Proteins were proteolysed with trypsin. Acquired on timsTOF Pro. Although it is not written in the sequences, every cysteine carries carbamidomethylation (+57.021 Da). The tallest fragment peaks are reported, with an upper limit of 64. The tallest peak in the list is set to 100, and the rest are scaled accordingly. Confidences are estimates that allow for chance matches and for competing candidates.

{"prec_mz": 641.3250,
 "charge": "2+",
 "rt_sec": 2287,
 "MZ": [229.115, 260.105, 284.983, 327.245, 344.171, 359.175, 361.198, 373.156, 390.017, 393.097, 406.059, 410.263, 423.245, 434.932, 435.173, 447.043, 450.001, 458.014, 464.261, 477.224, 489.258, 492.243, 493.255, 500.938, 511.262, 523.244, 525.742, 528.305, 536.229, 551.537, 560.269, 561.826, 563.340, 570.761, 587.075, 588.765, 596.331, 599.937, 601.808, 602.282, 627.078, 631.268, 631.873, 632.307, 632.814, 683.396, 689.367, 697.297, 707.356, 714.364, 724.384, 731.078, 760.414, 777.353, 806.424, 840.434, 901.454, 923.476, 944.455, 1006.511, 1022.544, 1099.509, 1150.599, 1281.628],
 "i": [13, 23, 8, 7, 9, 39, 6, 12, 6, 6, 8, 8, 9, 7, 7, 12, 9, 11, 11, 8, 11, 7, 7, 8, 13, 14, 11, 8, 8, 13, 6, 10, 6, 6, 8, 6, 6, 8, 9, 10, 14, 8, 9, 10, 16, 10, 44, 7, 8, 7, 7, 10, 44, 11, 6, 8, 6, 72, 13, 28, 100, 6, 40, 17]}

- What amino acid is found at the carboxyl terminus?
  R, that is, arginine.

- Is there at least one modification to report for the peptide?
  Nope.

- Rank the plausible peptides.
    MQVYALSQWR 99%

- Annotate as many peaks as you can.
  1022.544  y8
923.476  y7
760.414  y6
689.367  y5
1150.599  y9
359.175  b3
260.105  b2
632.814  parent-NH3 2+
489.258  y3
632.307  parent-H2O 2+
344.171  y2-NH3
361.198  y2